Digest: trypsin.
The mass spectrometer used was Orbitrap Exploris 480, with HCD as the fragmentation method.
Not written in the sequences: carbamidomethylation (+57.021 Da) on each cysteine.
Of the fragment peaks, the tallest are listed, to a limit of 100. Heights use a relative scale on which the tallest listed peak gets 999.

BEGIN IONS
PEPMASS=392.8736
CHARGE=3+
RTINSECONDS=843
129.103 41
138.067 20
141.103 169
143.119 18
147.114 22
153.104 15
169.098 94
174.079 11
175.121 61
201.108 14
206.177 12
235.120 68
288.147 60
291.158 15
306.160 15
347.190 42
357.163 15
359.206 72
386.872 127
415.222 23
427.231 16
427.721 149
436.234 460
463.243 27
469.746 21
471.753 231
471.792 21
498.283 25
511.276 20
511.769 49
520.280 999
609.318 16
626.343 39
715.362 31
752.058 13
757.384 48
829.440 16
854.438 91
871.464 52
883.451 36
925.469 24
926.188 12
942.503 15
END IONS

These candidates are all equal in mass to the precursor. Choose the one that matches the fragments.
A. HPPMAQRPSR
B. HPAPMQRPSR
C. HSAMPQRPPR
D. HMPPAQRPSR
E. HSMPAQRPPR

Answer: B

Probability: 0.99
Annotation: 175.12 (y1); 359.21 (y3); 871.46 (y7); 436.23 (y7++); 291.16 (y7+++); 942.50 (y8); 471.75 (y8++); 520.28 (y9++); 347.19 (y9+++); 235.12 (b2); 306.16 (b3); 498.28 (y4-NH3); 626.34 (y5-NH3); 757.38 (y6-NH3); 854.44 (y7-NH3); 427.23 (y7-H2O++); 427.72 (y7-NH3++); 925.47 (y8-NH3); 463.24 (y8-NH3++); 511.28 (y9-H2O++); 511.77 (y9-NH3++); 288.15 (b3-H2O); 386.87 (parent-H2O+++); 141.10 (PA-CO internal); 169.10 (PA internal); 357.16 (PMQ internal)